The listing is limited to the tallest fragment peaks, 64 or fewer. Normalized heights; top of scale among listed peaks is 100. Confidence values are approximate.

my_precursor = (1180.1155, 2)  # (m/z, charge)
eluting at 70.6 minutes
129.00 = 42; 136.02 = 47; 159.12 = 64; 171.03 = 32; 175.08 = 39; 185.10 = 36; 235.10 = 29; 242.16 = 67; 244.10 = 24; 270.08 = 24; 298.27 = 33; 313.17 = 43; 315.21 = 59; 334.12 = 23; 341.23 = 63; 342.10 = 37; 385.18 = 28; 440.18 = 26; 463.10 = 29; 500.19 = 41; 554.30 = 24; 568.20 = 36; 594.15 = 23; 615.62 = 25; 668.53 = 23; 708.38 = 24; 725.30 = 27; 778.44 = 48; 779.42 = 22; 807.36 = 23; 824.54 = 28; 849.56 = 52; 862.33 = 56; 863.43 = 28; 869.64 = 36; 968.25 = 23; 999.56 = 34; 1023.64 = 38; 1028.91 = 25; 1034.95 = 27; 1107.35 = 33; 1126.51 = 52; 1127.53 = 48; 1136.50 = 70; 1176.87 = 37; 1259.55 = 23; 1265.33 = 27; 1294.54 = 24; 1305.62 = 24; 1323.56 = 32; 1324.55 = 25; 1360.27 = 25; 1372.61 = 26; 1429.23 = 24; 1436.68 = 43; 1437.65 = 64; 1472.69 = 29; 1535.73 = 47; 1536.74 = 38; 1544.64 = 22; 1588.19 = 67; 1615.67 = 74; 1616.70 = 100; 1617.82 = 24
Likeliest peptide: VAAVVNNGVVLESDVDGLM[Oxidation]QSVK
Assignment confidence: 0.99
Competing matches: none in contention
Formula: C100H171N27O36S
Calculated monoisotopic mass: 2358.2101 Da
Precursor error: +2.7 ppm
Matched intensity: 26%
Bond coverage: 11 of 22
Observed mass: 2358.216 Da
Stretches of unproven order: V1-A2, E12-D16, G17-K23
Peak identities: 778.44 is y7, 1323.56 is y12, 1436.68 is y13, 1535.73 is y14, 171.03 is b2, 242.16 is b3, 341.23 is b4, 440.18 is b5, 554.30 is b6, 668.53 is b7, 725.30 is b8, 824.54 is b9, 1305.62 is y12-H2O, 708.38 is b8-NH3, 807.36 is b9-NH3, 779.42 is y7 isotope, 1324.55 is y12 isotope, 1536.74 is y14 isotope

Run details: Protein cleavage by trypsin. Measured on Orbitrap Fusion (HCD). The fragment scans are low resolution (about ±0.5 m/z).